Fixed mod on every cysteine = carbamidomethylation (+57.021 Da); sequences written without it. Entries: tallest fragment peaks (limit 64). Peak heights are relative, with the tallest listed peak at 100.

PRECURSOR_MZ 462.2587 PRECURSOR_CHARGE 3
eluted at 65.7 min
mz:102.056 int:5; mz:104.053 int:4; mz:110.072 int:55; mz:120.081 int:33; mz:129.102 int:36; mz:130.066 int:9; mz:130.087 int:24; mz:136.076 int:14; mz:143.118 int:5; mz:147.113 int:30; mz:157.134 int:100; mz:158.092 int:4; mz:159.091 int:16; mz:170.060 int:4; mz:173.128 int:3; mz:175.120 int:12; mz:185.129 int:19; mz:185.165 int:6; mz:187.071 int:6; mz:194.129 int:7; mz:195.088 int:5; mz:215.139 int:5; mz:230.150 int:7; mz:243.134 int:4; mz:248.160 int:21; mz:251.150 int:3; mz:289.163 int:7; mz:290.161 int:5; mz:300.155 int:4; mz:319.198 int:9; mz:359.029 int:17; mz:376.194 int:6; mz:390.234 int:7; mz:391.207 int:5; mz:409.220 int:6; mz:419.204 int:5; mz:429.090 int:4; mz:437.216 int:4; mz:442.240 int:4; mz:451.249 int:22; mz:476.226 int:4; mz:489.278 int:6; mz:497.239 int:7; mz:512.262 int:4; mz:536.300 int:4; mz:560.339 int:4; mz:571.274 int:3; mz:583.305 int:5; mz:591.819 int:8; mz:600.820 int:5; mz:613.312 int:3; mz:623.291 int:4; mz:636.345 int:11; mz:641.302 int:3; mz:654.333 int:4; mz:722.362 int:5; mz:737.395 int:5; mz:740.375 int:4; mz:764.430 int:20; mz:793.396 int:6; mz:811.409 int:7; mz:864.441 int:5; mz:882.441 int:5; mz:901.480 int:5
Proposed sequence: ALEGLHGFVAAATK
Confidence in the match: very high, 99%
Formula: C63H101N17O18
Calculated monoisotopic mass: 1383.7510 Da
Mass error: +2.3 ppm
Explained intensity: 66%
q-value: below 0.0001
Protein match: Plectin (PYGM, A0ABI7VTX6)
Species: Felis catus
Observed mass: 1383.754 Da
Residues the ladder does not order: A1-L2, G4-L5, G7-F8, V9-A10
Peak labels: y1+ at 147.113 | y2+ at 248.160 | y3+ at 319.198 | y4+ at 390.234 | y6+ at 560.339 | y8+ at 764.430 | y9+ at 901.480 | y9++ at 451.249 | y11++ at 536.300 | y12++ at 600.820 | b2+ at 185.129 | y1-H2O+ at 129.102 | y1-NH3+ at 130.087 | y2-H2O+ at 230.150 | y9-H2O++ at 442.240 | y12-H2O++ at 591.819 | a2+ at 157.134 | internal EG at 187.071 | internal HG at 195.088 | internal LE-CO at 215.139 | internal LE at 243.134 | internal LH at 251.150 | internal LEG at 300.155 | internal EGLH at 437.216 | imm E at 102.056 | imm H at 110.072 | imm F at 120.081

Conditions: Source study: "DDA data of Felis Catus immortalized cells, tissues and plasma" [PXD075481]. The sample originates from Felis catus. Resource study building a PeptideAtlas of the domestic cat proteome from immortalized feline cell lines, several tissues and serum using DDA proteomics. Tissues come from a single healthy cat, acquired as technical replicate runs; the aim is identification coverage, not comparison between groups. Conditions of this sample: material: brain tissue; health: healthy. The protein sample was treated with trypsin for digestion. Instrument: Q Exactive HF; fragmentation: HCD.